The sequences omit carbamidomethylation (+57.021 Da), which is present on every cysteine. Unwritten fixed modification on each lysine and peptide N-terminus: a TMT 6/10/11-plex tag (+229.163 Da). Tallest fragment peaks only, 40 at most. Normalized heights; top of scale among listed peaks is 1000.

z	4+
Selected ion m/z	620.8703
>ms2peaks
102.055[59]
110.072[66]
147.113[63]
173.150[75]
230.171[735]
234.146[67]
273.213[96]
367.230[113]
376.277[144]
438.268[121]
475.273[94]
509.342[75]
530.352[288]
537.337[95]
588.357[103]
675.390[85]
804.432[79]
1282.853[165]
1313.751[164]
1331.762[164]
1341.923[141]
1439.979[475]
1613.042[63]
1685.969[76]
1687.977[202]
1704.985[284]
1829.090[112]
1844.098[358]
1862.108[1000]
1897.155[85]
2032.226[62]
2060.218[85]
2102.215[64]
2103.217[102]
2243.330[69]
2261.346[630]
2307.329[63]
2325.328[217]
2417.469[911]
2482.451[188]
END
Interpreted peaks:
y1 +K	376.277
b3 +ASS	475.273
b4 +L	588.357
b5 +S	675.390
b6 +E	804.432
y6-CH4SO	1341.923
y9-CH4SO	1613.042
a1	273.213
imm(E)	102.055
whole tag	230.171
Possible peptides:
#1 ASSLSESSPPKAM[Oxidation]KK	90%
Mods: oxidation on M13; Chemical formula: C97[13C]16H194N22[15N]4O32S; Monoisotopic mass: 2479.4491 Da; Precursor error: +1.2 ppm; Matched intensity: 20%; Bond coverage: 5 of 14; Source protein: LIM domain and actin-binding protein 1 (LIMA1, Q9UHB6)

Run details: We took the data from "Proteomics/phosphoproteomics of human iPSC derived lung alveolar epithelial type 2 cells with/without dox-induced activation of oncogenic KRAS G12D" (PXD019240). Sample species: Homo sapiens. The sample: strain: iPSC line with NKX2-1 GFP and SFTPC tdTomato reporters; material: iPSC-derived alveolar epithelial type 2 cells; genotype: doxycycline-inducible KRAS G12D in AAVS1; extract: whole proteome; tmt mix: doxycycline vs vehicle. Enzyme: trypsin. The experiment used Q Exactive HF-X as its mass spectrometer. Multiply charged fragments may be listed at their singly charged m/z, since the data were charge-deconvoluted.